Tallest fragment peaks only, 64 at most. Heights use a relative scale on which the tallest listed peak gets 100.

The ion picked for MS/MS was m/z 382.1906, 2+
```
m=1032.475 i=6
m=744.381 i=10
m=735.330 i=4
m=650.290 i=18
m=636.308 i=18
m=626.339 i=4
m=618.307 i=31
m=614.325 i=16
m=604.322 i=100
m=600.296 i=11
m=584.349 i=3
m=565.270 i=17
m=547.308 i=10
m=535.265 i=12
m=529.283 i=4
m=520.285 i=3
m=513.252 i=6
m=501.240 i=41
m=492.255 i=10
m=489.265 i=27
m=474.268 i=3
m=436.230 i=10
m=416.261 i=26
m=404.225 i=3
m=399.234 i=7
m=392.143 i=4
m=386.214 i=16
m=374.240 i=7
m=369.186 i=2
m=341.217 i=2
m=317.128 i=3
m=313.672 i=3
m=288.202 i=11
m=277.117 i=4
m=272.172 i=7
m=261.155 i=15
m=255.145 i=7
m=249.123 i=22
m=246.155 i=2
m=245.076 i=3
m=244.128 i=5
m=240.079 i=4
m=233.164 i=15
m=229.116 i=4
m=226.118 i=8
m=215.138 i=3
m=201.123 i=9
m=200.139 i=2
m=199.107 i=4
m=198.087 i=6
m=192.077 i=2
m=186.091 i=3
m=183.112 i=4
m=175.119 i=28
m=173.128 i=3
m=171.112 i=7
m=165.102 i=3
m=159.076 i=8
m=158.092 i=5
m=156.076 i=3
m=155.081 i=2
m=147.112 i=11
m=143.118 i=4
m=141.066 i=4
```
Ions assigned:
m/z 175.119: y1 +R
m/z 246.155: y2 +A
m/z 404.225: y4 +SA
m/z 535.265: y5 +M
m/z 650.290: y6 +D
m/z 229.116: b2 +ID
m/z 158.092: y1-NH3
m/z 386.214: y4-H2O
m/z 201.123: a2
First choice: IDMSAAR 99%
Elemental formula: C30H54N10O11S
Calculated monoisotopic mass: 762.3694 Da
Share of listed intensity explained: 15%
Backbone bonds with an ion: 5 of 6
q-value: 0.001
Protein match: Palmitoyltransferase ZDHHC6 (ZDHHC6, Q9H6R6)
Protein positions: 183-189
Observed mass: 762.367 Da
Stretches of unproven order: S4-A5

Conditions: The material is from Homo sapiens. Sample conditions: material: kidney glomeruli (laser-microdissected, FFPE biopsy); clinical group: membranous nephropathy. Peptides were produced with trypsin as the protease. Spectra from Q Exactive.